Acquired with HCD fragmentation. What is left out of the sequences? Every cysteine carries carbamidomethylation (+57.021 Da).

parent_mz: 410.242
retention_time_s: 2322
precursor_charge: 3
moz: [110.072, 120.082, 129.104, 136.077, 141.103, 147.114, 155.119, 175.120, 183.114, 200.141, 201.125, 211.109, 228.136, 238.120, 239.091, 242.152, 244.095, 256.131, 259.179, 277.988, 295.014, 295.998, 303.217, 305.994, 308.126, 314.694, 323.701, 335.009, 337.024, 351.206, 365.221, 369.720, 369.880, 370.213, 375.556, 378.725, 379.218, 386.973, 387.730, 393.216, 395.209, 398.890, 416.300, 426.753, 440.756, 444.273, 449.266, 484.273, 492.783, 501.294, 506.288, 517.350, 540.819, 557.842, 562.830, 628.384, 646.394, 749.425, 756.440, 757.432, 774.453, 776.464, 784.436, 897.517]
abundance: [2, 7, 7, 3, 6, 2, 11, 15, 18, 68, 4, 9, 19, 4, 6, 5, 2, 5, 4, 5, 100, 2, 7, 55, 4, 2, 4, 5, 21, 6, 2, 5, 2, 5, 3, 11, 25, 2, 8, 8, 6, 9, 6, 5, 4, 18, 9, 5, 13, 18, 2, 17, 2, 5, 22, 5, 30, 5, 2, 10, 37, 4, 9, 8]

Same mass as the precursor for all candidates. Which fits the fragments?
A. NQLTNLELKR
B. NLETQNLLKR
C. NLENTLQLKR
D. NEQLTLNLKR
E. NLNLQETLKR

Best fit: E

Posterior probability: 99%
Peak annotations: 175.120: y(1) | 200.141: a(2) | 211.109: b(2)-NH3 | 228.136: b(2) | 242.152: int LQ | 259.179: y(4)^2 | 303.217: y(2) | 314.694: y(5)-H2O^2 | 323.701: y(5)^2 | 378.725: y(6)-H2O^2 | 379.218: y(6)-NH3^2 | 387.730: y(6)^2 | 416.300: y(3) | 444.273: y(7)^2 | 492.783: y(8)-NH3^2 | 501.294: y(8)^2 | 517.350: y(4) | 557.842: y(9)^2 | 628.384: y(5)-H2O | 646.394: y(5) | 756.440: y(6)-H2O | 757.432: y(6)-NH3 | 774.453: y(6)